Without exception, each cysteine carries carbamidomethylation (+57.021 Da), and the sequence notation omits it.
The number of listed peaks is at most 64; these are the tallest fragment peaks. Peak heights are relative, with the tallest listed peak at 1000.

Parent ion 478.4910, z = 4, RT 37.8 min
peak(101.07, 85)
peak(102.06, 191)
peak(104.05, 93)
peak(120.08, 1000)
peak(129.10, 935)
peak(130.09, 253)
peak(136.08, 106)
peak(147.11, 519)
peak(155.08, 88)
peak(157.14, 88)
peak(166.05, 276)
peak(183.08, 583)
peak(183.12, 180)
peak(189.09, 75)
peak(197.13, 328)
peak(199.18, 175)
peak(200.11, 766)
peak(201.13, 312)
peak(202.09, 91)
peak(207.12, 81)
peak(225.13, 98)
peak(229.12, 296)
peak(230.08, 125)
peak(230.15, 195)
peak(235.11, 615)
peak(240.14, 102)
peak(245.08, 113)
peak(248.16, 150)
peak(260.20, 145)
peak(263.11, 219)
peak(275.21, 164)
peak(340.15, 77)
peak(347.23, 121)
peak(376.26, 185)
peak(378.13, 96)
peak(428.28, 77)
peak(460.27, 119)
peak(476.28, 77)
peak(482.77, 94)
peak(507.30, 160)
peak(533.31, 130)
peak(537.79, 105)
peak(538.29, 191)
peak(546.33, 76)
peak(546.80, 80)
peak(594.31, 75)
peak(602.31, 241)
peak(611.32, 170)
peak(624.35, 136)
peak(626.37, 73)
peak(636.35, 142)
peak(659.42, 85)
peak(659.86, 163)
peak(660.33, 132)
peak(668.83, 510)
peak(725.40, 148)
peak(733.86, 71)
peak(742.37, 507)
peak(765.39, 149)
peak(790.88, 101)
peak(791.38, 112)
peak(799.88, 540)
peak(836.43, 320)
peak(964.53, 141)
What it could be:
- AQLDFDEQKAEEMTKK [0.99]
Chemical formula: C81H131N21O30S; Mass error: +13.5 ppm; Species: Carnobacterium divergens; Measured neutral mass: 1909.935 Da
Ions assigned:
120.08: immonium F
129.10: y1-18
200.11: b2
235.11: int. DF-28
183.08: b2-17
799.88: y13^2+
147.11: y1
668.83: y11^2+
742.37: y12^2+
836.43: y7
201.13: int. LD-28
229.12: int. LD
130.09: y1-17
602.31: y10-18^2+
263.11: int. DF
230.15: int. TK
538.29: y9-17^2+
102.06: immonium E
376.26: y3
611.32: y10^2+
275.21: y2
507.30: y4
765.39: y6
636.35: y5
964.53: y8
245.08: int. DE
791.38: y13-17^2+
537.79: y9-18^2+
790.88: y13-18^2+
482.77: y8^2+
104.05: immonium M
101.07: immonium Q
546.80: y9^2+
733.86: y12-17^2+

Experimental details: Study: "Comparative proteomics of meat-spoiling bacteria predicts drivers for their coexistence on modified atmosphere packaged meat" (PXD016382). Protease for the digest: trypsin. MS instrument: Q Exactive HF-X | fragmentation: HCD.